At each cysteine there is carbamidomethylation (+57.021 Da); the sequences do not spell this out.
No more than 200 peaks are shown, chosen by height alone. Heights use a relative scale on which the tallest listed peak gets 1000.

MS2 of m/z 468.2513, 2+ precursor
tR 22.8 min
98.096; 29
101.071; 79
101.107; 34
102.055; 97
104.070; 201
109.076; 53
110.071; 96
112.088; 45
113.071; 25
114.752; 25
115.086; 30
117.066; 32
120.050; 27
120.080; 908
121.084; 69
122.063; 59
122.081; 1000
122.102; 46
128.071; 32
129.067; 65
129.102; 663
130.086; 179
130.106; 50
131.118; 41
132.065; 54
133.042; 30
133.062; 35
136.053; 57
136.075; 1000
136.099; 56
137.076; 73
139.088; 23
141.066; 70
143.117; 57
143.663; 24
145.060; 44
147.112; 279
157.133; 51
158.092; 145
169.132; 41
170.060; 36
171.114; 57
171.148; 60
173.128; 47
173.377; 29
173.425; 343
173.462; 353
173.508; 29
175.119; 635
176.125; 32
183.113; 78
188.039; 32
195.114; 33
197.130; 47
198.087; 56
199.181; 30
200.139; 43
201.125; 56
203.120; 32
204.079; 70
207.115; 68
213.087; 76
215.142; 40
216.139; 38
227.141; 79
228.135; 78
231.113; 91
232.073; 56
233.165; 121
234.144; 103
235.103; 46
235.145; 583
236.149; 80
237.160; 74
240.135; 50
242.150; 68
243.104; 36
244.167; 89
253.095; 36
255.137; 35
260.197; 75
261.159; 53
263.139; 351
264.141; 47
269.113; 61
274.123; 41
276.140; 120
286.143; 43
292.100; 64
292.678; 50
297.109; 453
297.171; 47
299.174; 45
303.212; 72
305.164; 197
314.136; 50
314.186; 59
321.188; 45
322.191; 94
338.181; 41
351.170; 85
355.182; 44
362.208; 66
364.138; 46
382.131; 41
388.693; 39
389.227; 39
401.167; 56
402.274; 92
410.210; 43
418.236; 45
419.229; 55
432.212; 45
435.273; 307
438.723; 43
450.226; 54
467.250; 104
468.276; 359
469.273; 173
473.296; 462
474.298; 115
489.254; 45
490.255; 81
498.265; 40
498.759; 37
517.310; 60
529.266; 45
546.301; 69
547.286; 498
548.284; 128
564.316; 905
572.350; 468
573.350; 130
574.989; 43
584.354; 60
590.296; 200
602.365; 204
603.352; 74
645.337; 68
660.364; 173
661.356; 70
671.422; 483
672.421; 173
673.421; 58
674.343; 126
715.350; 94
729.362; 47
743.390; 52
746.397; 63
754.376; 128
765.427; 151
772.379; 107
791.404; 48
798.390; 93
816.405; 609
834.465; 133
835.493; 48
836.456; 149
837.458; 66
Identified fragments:
y1 +K	147.112
y2 +S	234.144
y4 +NA	419.229
y5 +A	490.255
y6 +G	547.286
y7 +L	660.364
b2 +GA	129.067
b3 +F	276.140
y1-H2O	129.102
y1-NH3	130.086
y6-H2O	529.266
a2	101.071
immonium K	101.107
immonium F	120.080
immonium F 13C	121.084
y1-H2O 13C	130.106
y6 13C	548.284
Possible peptides:
1. GAFLGANASK: high
PTMs: none
Molecular formula: C41H66N12O13
Intensity explained: 17%
Cleavages seen: 7 of 9
Protein's organism: Fusobacterium nucleatum
Neutral mass: 934.488 Da

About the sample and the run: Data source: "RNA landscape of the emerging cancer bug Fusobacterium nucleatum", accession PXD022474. The sample analysed here came from Fusobacterium nucleatum subsp. nucleatum ATCC 23726. The proteins were cleaved with trypsin. Acquisition: HCD on Orbitrap Fusion.